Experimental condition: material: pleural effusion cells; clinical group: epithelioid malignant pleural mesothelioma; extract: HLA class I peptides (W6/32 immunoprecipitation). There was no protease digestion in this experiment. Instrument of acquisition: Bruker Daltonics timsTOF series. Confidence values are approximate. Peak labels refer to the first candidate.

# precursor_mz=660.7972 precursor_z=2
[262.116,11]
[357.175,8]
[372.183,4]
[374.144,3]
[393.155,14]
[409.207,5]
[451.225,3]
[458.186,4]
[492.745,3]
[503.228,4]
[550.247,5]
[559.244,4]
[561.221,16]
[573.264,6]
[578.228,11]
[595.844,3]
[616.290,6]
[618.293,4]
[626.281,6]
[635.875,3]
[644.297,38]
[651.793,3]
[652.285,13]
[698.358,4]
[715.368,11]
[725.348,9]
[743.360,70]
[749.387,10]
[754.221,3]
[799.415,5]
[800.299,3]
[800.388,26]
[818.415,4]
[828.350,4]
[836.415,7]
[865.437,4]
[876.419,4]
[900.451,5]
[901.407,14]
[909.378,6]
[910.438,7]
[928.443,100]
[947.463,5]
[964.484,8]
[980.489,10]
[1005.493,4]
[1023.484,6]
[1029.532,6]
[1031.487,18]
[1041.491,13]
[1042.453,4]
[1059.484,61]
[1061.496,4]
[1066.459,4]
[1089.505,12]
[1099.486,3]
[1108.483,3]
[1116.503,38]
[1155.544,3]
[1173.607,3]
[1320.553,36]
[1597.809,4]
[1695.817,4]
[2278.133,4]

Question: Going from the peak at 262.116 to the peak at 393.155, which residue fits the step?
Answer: Measured gap 131.039 versus residue mass 131.040: a match to methionine (M).

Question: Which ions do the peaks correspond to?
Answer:
  262.12 y2 +GW
  393.16 y3 +M
  578.23 y5 +GQ
  573.26 b5
  644.30 b6 +A
  743.36 b7 +V
  372.18 b7++
  800.39 b8 +G
  928.44 b9 +Q
  1059.48 b10 +M
  1116.50 b11 +G
  561.22 y5-NH3
  626.28 b6-H2O
  725.35 b7-H2O
  910.44 b9-H2O
  1041.49 b10-H2O
  1042.45 b10-NH3
  1099.49 b11-NH3
  550.25 b11-NH3++
  715.37 a7
  900.45 a9
  1031.49 a10
  651.79 p-H2O++
  652.29 p-NH3++
  374.14 int. GQMG

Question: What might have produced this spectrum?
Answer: EARESAVGQMGW
Match confidence: 99%
Close rivals: none

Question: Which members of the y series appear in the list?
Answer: y2, y3 and y5.

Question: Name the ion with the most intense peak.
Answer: The signal at m/z 928.443 is annotated b9: the first 9 residues (EARESAVGQ), charge 1+.